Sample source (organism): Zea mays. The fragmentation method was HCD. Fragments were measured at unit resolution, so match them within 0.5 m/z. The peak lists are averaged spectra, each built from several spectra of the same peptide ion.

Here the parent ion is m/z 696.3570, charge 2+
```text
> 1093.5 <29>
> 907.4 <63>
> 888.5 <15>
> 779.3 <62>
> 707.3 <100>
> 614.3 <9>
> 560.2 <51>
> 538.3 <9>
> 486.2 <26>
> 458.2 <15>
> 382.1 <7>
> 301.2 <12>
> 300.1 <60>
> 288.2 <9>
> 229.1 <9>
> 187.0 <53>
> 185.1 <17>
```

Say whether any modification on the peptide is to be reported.
No, none to report.

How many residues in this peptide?
Number of residues: 13.

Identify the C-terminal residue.
Arginine [R].

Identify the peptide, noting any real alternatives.
GELWQAFVGTGAR (confidence 99%)

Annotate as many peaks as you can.
187.0 [b2], 229.1 [y2-NH3], 300.1 [b3], 458.2 [a4], 486.2 [b4], 538.3 [y10-H2O++ or y10-NH3++], 560.2 [y6], 614.3 [b5], 707.3 [y7], 888.5 [y9-H2O]